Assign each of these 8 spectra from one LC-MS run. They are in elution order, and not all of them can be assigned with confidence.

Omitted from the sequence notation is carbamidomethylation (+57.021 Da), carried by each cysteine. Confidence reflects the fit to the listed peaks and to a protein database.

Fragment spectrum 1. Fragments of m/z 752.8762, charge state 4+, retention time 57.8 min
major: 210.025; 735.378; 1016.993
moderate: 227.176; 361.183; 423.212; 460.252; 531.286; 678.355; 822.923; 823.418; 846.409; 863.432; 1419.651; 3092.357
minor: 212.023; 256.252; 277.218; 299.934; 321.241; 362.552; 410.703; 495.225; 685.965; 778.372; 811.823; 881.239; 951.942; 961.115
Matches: {"LIEEGFKIRGNSGDQWSDLQGFAVADR": 0.90}
Chemical formula: C132H202N38O43
Mass error: -1.0 ppm
Share of listed intensity explained: 60%
Order taken from the database: E3-Q15, W16-D18, A25-R27
Ion assignments:
227.176,b2
361.183,y3
423.212,y8-H2O^2
460.252,y4
531.286,y5
678.355,y6
735.378,y7
822.923,b15^2
823.418,b15^2 M+1
846.409,y8-NH3
863.432,y8
1016.993,b18^2

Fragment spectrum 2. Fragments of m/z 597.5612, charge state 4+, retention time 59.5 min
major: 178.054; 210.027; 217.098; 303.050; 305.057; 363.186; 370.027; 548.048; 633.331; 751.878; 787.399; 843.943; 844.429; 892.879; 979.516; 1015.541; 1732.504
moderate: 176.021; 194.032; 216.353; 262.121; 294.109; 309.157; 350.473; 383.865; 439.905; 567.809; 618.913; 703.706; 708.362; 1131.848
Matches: {"FNPAGTLIASGSHDREIFLWR": 0.90}
Chemical formula: C109H163N31O30
Mass error: -1.1 ppm
Share of listed intensity explained: 26%
Order taken from the database: F1-N2, P3-A4, G5-L7, G11-H13, D14-R21
Ion assignments:
262.121,b2
567.809,y8^2
708.362,y11^2
751.878,y12^2
787.399,y13^2
843.943,y14^2
979.516,y17^2

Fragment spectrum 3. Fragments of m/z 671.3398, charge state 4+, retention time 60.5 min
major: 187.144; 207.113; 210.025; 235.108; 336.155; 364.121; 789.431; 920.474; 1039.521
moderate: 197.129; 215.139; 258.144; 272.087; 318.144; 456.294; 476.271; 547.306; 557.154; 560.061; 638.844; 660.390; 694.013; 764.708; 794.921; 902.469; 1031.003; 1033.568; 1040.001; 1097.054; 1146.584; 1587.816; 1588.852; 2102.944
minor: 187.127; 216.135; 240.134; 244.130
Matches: {"GVSFTIDCSKPVDDKIMEIASLEK": 0.90}
Chemical formula: C116H192N28O40S2
Mass error: +0.3 ppm
Share of listed intensity explained: 70%
Order taken from the database: G1-S3, T5-I6, D7-K10, P11-D13, D14-K15, S21-K24
Ion assignments:
187.144,int. TI-CO
197.129,int. PV
207.113,int. SF-CO
215.139,int. TI
216.135,a3
235.108,int. SF
244.130,b3
258.144,y2-H2O
318.144,int. SFT-H2O
336.155,int. SFT
476.271,y4
547.306,y5
638.844,y11^2
660.390,y6
764.708,y20^3
789.431,y7
902.469,y8-H2O
920.474,y8
1031.003,y18-NH3^2
1033.568,y9
1039.521,y18^2
1146.584,y20^2
1587.816,y14

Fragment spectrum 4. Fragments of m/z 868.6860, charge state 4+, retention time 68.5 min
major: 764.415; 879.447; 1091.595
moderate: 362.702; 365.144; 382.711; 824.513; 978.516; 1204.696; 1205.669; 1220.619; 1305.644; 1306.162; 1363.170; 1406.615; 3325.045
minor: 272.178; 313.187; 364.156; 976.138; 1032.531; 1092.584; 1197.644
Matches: {"VVNSYWLNEDSTYKYYEIILVDPAHNAVR": 0.90}
Chemical formula: C160H235N39O48
Mass error: +0.1 ppm
Share of listed intensity explained: 60%
Order taken from the database: V1-N3, S4-L7, N8-I19, P23-R29
Ion assignments:
313.187,b3
365.144,int. NSY
382.711,y7^2
764.415,y7
879.447,y8
978.516,y9
1091.595,y10
1305.644,y22^2

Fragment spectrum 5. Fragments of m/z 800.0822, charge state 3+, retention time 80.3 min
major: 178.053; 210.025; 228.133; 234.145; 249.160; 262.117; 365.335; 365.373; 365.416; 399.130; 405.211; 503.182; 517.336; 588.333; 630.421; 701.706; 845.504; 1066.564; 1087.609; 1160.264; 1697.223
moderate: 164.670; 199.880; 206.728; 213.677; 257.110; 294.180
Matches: {"LYQVEYAMEAIGNAGSAIGILSK": 0.90}
Chemical formula: C107H172N26O34S
Mass error: -0.1 ppm
Share of listed intensity explained: 35%
Order taken from the database: L1-Q3, V4-I11, G12-A14, G15-A17, G19-L21, S22-K23
Ion assignments:
234.145,y2
249.160,a2
405.211,b3
517.336,y5
630.421,y6
845.504,y9
1087.609,y12

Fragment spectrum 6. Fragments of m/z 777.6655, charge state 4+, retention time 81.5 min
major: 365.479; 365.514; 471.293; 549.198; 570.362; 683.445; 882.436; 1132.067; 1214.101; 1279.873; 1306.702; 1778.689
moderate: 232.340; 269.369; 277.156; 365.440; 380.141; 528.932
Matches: {"SKYLAGDFVSLADLAHLPFTDYLVGPIGK": 0.60}
Ion assignments:
277.156,int. YL
471.293,y5
570.362,y6
683.445,y7
882.436,b8
1306.702,y12

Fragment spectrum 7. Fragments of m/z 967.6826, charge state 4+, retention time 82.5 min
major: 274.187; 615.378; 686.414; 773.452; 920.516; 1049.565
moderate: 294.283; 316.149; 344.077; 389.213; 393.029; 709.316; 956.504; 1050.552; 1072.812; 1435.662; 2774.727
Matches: {"TEEDDDFCMQPDTSLYKEDGSLEIEFSALLDVR": 0.60}
Ion assignments:
274.187,y2
389.213,y3
615.378,y5
686.414,y6
773.452,y7
920.516,y8
1049.565,y9

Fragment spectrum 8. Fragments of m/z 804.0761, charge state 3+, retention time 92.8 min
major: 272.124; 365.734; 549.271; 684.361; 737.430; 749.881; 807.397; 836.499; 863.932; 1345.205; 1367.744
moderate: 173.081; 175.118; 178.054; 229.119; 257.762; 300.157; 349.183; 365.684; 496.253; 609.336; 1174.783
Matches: {"GVDLDALLDMSTDDLVKLFSSR": 0.90}
Chemical formula: C104H172N26O37S
Mass error: -1.4 ppm
Share of listed intensity explained: 62%
Order taken from the database: G1-D3, L4-L7, M10-L15
Ion assignments:
175.118,y1
229.119,int. DL
272.124,b3
300.157,int. LDA
349.183,y3
496.253,y4
609.336,y5
684.361,b7
737.430,y6
749.881,y13^2
807.397,y14^2
836.499,y7
863.932,y15^2

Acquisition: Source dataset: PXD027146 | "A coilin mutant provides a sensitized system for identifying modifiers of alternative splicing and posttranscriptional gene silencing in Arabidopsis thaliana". The sample analysed here came from Arabidopsis thaliana. Sample conditions: strain: Col-0; material: seedlings; time: 2 weeks old. The enzyme used for digestion was trypsin. Fragmentation was carried out by HCD, with Q Exactive as the instrument.